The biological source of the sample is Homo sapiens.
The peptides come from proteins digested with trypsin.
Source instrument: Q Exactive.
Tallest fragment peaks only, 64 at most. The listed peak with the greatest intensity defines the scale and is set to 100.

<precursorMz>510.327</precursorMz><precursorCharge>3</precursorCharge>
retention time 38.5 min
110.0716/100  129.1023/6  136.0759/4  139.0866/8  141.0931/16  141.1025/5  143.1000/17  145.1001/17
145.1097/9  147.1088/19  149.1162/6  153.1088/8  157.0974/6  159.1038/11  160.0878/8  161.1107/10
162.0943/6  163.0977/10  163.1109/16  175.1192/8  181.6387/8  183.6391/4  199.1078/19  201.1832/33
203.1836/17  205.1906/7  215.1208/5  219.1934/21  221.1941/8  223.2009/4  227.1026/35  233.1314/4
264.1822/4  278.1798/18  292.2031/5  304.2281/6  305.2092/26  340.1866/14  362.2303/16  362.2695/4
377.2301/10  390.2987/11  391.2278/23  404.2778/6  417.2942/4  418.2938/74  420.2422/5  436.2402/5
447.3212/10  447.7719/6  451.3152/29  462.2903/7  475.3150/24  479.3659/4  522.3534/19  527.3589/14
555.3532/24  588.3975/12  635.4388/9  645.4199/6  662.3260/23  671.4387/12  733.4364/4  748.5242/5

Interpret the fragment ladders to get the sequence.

The precursor appears at m/z 510.327 with charge 3+; its neutral mass is 1527.959 Da.

y series from the C-terminal end, starting value H2O + H+ (19.018):
y1 451.3152: +432.2974 = K(+304.21)
y2 522.3534: +71.0382 = A
y3 635.4388: +113.0854 = L/I
y4 748.5242: +113.0854 = L/I
MH+ minus the last y ion: 780.44 = a gap that this step does not resolve

The b ladder begins at 1.007 (a proton) and is read from the N-terminus:
b1 418.2938: +417.2865 = L/I with the terminal +304.21
b2 555.3532: +137.0594 = H

Joining the ladders at b 555.3532 and y 748.5242: 226.10 = a gap that may be E + P (this step gives no order)

So far the sequence reads [iTRAQ8plex]-LH(226.10 Da)LLAK[iTRAQ8plex], with masses in place of the unread parts. L stands for leucine or isoleucine, which have the same mass.

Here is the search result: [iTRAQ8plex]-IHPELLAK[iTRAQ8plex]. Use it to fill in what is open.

PE weighs 226.095, for the gap of 226.10.
Its calculated mass is 1527.960 Da, and the precursor gives 1527.959.

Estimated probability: 99%
Identified fragments: 110.0716 -> immonium H, 278.1798 -> b2++, 305.2092 -> whole tag, 340.1866 -> int PEL, 390.2987 -> a1, 391.2278 -> b4++, 418.2938 -> b1, 447.7719 -> b5++, 451.3152 -> y1, 522.3534 -> y2, 527.3589 -> a2, 555.3532 -> b2, 635.4388 -> y3, 748.5242 -> y4